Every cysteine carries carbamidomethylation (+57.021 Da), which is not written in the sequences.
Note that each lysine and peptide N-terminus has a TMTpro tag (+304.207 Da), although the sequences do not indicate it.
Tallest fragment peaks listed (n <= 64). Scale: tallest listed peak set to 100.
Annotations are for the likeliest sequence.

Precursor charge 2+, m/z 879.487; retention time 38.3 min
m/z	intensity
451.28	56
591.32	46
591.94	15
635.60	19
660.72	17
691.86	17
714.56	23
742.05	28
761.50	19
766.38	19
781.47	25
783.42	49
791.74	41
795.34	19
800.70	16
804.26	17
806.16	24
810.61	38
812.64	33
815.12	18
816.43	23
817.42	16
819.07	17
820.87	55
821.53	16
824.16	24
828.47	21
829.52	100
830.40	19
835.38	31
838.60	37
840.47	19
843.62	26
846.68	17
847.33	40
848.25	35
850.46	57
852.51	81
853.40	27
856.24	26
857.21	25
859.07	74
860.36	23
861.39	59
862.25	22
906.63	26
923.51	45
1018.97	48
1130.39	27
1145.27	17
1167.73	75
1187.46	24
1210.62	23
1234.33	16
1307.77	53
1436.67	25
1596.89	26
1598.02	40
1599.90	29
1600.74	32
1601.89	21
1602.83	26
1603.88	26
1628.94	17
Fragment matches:
451.28	y1
795.34	y4
852.51	y5
923.51	y6
1167.73	y8
591.32	b3
835.38	b5
1307.77	b10
853.40	y5 M+1
First choice: GQTPFAGTQDK (0.99)
Modifications: only the fixed ones
Elemental formula: C65[13C]14H126N16[15N]4O24
Calculated monoisotopic mass: 1756.9605 Da
Backbone bonds with an ion: 5 of 10
Protein: Histone-lysine N-methyltransferase 2D (KMT2D, O14686)
Residues: 2735-2745
Species: Homo sapiens
Precursor neutral mass: 1756.959 Da
Order not shown by the fragments: G1-T3, P4-F5, T8-D10

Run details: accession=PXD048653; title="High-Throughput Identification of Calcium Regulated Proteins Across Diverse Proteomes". Sample organism: Homo sapiens. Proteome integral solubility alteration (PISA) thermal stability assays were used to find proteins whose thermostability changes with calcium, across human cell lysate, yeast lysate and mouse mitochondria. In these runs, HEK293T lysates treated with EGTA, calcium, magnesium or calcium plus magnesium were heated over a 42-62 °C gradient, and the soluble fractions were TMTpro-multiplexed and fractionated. Recorded for this sample: strain: HEK293T; material: cell lysate, soluble fraction after heating; treatment: thermal gradient 42-62 °C (PISA); fraction: 3. For digestion, trypsin was used. Run on Orbitrap Eclipse, fragmented with CID. The fragment scans are low resolution (about ±0.5 m/z).